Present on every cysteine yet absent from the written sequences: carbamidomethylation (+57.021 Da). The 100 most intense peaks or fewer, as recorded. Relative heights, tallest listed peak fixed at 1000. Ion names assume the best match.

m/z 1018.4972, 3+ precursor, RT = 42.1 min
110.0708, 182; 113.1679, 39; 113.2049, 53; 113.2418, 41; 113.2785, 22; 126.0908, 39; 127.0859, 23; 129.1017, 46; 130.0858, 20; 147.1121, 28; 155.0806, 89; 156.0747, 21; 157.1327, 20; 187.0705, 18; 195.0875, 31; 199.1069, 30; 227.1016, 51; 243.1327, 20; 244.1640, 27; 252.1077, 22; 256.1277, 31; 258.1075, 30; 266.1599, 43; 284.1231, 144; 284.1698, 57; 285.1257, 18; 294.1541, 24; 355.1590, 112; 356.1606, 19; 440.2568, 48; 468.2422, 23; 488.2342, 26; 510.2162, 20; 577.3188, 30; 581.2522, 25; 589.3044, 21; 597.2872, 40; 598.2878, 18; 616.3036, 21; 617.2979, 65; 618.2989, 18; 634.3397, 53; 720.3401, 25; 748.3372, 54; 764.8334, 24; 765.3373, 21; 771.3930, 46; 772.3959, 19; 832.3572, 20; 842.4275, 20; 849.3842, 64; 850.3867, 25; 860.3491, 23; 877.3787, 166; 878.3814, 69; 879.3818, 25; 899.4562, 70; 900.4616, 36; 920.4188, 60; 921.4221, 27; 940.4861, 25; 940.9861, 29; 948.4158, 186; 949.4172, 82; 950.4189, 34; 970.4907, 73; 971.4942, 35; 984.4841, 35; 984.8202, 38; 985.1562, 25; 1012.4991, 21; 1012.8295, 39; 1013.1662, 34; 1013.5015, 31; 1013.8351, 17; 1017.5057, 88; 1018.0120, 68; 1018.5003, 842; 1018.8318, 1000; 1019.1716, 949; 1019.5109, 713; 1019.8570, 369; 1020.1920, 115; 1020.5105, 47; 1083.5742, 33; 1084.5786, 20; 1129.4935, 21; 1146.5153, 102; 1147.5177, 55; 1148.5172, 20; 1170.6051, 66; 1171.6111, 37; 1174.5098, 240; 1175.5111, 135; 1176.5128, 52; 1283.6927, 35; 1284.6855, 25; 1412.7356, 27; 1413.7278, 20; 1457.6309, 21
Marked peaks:
* 147.1121 = y_1 +K
* 284.1698 = y_2 +H
* 440.2568 = y_4 +GV
* 577.3188 = y_5 +H
* 634.3397 = y_6 +G
* 771.3930 = y_7 +H
* 842.4275 = y_8 +A
* 899.4562 = y_9 +G
* 970.4907 = y_10 +A
* 1083.5742 = y_11 +L
* 1170.6051 = y_12 +S
* 1283.6927 = y_13 +L
* 1412.7356 = y_14 +E
* 940.4861 = y_19 2+
* 617.2979 = b_7
* 748.3372 = b_8 +M
* 877.3787 = b_9 +E
* 948.4158 = b_10 +A
* 1174.5098 = b_12 +PE
* 1457.6309 = b_15 +PGE
* 764.8334 = b_16 2+ +A
* 129.1017 = y_1-H2O
* 130.0858 = y_1-NH3
* 266.1599 = y_2-H2O
* 860.3491 = b_9-NH3
* 589.3044 = a_7
* 720.3401 = a_8
* 849.3842 = a_9
* 920.4188 = a_10
* 1146.5153 = a_12
* 1012.4991 = precursor-H2O 3+
* 1018.5003 = precursor 3+
* 127.0859 = internal PG-CO
* 155.0806 = internal PG
* 187.0705 = internal GE
* 195.0875 = internal HG
* 199.1069 = internal PE-CO
* 227.1016 = internal PE
* 243.1327 = internal LE
* 252.1077 = internal GHG
* 258.1075 = internal GEA
* 284.1231 = internal EPG
* 294.1541 = internal HGV
* 355.1590 = internal PGEA
* 468.2422 = internal PGEAL
* 510.2162 = internal PEPGE
* 581.2522 = internal PEPGEA
* 597.2872 = internal PGEALE
* 110.0708 = imm(H)
* 285.1257 = internal EPG isotope
* 356.1606 = internal PGEA isotope
* 598.2878 = internal PGEALE isotope
* 618.2989 = b_7 isotope
* 765.3373 = b_16 2+ isotope
* 772.3959 = y_7 isotope
* 850.3867 = a_9 isotope
* 878.3814 = b_9 isotope
* 879.3818 = b_9 2nd isotope
* 900.4616 = y_9 isotope
* 921.4221 = a_10 isotope
* 940.9861 = y_19 2+ isotope
* 949.4172 = b_10 isotope
* 950.4189 = b_10 2nd isotope
* 971.4942 = y_10 isotope
* 1012.8295 = precursor-H2O 3+ isotope
* 1013.1662 = precursor-H2O 3+ 2nd isotope
* 1013.5015 = precursor-H2O 3+ 3rd isotope
* 1018.8318 = precursor 3+ isotope
* 1019.1716 = precursor 3+ 2nd isotope
* 1019.5109 = precursor 3+ 3rd isotope
* 1084.5786 = y_11 isotope
* 1147.5177 = a_12 isotope
* 1148.5172 = a_12 2nd isotope
* 1171.6111 = y_12 isotope
* 1175.5111 = b_12 isotope
* 1176.5128 = b_12 2nd isotope
* 1284.6855 = y_13 isotope
* 1413.7278 = y_14 isotope
Interpretation: RGSTSGAMEAPEPGEALELSLAGAHGHGVHK
Posterior probability: 0.99
Mods: none | Molecular formula: C128H205N41O44S | Mass error: -2.9 ppm | Source protein: INO80 complex subunit B (INO80B, Q9C086) | Protein positions: 7-37 | Measured neutral mass: 3052.470 Da | Order taken from the database: R1-A7, P11-E12, P13-E15, G28-V29

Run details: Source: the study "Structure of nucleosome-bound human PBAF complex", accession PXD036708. Organism of origin: Homo sapiens. Digestion: trypsin. Mass spectrometer Q Exactive, fragmentation HCD.